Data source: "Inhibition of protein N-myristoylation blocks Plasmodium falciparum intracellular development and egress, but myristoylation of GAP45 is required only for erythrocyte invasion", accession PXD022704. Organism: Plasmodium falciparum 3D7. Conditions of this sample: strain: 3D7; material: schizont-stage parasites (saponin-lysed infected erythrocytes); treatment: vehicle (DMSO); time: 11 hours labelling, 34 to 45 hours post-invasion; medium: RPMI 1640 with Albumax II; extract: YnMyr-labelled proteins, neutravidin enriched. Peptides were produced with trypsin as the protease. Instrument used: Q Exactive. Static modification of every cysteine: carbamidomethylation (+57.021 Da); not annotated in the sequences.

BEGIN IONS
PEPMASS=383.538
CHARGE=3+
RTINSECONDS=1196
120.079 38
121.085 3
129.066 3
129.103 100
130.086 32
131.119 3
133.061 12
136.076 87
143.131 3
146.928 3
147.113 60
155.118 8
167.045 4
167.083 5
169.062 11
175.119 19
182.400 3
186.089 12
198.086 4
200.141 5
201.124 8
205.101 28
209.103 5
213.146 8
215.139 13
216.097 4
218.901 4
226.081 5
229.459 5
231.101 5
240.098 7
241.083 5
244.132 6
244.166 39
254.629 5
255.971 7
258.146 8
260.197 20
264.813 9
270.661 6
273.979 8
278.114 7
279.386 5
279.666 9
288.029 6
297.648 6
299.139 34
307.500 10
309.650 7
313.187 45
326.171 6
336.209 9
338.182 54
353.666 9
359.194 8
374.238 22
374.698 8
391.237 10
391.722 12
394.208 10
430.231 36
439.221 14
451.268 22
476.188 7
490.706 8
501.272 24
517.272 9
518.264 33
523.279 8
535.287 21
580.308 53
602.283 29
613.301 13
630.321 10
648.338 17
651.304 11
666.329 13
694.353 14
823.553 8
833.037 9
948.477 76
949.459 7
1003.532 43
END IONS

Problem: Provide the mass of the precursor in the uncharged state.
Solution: In daltons, 1147.592, from (m/z − 1.00728) × 3.

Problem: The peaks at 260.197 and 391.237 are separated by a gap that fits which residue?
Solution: Observed difference: 131.040. Matching residue: methionine (M). Residue mass: 131.040.

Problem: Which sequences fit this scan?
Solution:
  KTEAAEQMLK: 99%

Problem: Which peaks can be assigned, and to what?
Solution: 147.113: y1, 260.197: y2, 391.237: y3, 648.338: y5, 359.194: b3, 430.231: b4, 501.272: b5, 630.321: b6, 129.103: y1-H2O, 130.086: y1-NH3

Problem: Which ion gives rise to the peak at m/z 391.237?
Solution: m/z 391.237, ion y3, the last 3 residues (MLK), charge 1+.

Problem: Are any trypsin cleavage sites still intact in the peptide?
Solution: 1, located after K1.

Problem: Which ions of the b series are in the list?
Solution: b3, b4, b5 and b6.

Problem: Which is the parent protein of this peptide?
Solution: Eukaryotic translation initiation factor 3 subunit A (PF3D7_1212700, Q8I5S6), residues 776 to 785.